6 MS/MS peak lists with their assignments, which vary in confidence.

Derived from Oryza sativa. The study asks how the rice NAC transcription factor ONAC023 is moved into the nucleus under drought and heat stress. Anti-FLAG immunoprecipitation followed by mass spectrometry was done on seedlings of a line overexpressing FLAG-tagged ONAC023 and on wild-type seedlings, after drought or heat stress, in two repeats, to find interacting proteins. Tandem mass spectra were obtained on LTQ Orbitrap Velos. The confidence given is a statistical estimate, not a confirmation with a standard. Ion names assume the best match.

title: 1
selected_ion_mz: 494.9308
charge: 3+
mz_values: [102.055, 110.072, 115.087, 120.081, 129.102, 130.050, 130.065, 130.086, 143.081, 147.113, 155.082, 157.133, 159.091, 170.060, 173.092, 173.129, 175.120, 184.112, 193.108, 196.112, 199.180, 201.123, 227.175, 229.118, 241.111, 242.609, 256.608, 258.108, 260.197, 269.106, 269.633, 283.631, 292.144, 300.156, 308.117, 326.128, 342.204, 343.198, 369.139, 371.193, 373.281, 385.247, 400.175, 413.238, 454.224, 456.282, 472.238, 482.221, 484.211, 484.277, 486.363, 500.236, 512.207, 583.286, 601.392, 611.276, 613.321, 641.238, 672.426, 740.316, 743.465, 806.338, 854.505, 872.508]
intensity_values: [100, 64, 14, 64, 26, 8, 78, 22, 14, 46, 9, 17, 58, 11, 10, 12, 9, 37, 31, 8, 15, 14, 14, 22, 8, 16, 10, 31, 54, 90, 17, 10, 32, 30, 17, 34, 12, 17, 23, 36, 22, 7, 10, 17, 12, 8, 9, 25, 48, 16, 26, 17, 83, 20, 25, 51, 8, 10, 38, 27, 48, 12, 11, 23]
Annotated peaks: -
Proposed sequence: unassigned
Observed mass: 1481.771 Da

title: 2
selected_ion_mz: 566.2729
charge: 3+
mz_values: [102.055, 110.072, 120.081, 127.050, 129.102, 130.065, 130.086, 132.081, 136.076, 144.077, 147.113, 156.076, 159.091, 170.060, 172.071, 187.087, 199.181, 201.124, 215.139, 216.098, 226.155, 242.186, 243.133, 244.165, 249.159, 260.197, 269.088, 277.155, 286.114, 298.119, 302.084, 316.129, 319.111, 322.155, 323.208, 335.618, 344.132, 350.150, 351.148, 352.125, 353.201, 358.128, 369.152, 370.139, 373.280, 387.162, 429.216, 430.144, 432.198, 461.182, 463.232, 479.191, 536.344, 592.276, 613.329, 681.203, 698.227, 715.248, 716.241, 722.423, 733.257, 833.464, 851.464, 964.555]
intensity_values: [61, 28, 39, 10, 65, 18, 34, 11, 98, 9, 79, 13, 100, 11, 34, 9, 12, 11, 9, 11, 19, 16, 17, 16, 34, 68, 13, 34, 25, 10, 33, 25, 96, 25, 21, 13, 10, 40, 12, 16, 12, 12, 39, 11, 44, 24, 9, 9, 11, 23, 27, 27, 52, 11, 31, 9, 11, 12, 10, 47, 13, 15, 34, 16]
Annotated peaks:
147.113 → y1
260.197 → y2
373.280 → y3
536.344 → y4
722.423 → y5
129.102 → y1-18
130.086 → y1-17
242.186 → y2-18
353.201 → y5-17^2
102.055 → a1
249.159 → internal YL-28
277.155 → internal YL
322.155 → internal WY-28
350.150 → internal WY
463.232 → internal WYL
110.072 → immonium H
120.081 → immonium F
136.076 → immonium Y
159.091 → immonium W
351.148 → internal WY isotope
Proposed sequence: EFY[Phospho]K[Acetyl]HFWYLIK isolated at M+1
How sure: 0.95
Molecular formula: C84H111N16O20P
Intensity explained: 53%
Observed mass: 1695.797 Da (M+1 peak)

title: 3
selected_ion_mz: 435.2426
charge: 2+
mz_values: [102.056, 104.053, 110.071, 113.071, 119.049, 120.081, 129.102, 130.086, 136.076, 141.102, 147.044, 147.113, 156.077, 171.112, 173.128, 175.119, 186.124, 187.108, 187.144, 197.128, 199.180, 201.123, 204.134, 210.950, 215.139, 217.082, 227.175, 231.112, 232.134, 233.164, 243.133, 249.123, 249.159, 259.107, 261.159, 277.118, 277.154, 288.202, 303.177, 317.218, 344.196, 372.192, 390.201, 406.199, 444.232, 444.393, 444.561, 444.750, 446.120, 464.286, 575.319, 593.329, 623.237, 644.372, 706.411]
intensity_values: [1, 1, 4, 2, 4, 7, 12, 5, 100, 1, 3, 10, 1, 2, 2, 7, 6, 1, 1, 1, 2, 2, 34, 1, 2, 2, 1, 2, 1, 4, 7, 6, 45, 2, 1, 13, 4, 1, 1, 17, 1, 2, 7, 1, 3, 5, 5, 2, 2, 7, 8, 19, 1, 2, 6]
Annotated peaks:
147.113 → y1
204.134 → y2
593.329 → y5
129.102 → y1-18
130.086 → y1-17
186.124 → y2-18
187.108 → y2-17
104.053 → immonium M
120.081 → immonium F
Proposed sequence: KFKM[Oxidation]NGK isolated at M+1
How sure: 0.95
Molecular formula: C38H65N11O10S
Intensity explained: 24%
Observed mass: 868.471 Da (M+1 peak)

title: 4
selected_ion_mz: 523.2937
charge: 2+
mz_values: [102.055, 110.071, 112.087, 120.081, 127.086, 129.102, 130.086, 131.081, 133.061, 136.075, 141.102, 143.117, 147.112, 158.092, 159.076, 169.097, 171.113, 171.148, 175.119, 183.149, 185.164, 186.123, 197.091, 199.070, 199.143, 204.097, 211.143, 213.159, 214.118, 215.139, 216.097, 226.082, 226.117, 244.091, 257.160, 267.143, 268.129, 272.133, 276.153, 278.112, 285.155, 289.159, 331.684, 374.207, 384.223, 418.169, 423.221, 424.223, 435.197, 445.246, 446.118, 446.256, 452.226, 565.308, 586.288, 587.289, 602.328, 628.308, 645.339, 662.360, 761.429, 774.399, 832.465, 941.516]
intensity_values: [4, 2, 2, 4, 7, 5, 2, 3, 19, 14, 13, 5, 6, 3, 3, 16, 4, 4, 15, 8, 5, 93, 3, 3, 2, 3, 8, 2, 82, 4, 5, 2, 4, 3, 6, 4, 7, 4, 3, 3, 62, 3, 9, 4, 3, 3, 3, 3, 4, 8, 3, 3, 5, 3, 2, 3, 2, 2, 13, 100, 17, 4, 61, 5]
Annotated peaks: -
Proposed sequence: unidentified
Observed mass: 1044.573 Da

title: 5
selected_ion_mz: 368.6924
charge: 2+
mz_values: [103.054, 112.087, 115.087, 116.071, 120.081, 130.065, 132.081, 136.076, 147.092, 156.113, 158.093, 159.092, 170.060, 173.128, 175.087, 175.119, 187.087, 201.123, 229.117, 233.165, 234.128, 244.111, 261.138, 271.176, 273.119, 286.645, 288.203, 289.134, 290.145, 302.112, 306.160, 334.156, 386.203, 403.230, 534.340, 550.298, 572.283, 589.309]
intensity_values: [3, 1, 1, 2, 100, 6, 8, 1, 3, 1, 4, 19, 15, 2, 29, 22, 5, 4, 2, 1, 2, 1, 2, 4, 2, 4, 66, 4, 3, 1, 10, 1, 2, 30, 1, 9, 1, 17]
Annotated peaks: -
Proposed sequence: unknown
Observed mass: 735.370 Da

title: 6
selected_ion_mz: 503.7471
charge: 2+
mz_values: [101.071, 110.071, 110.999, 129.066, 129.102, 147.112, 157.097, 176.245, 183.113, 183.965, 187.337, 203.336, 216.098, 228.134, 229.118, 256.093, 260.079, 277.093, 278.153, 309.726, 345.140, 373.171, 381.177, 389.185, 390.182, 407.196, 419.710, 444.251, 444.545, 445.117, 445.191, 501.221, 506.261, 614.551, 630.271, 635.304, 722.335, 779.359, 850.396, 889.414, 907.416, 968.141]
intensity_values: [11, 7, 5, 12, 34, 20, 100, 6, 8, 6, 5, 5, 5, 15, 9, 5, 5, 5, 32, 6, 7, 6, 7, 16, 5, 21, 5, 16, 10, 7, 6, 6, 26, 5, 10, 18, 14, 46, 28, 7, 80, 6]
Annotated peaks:
147.112 → y1
278.153 → y2
407.196 → y3
506.261 → y4
779.359 → y6
390.182 → y6^2
129.102 → y1-18
389.185 → y3-18
381.177 → y6-18^2
Proposed sequence: PEIC[Carbamidomethyl]VEMK isolated at M+1
How sure: 0.99
Molecular formula: C42H72N10O14S2
Intensity explained: 32%
Observed mass: 1005.480 Da (M+1 peak)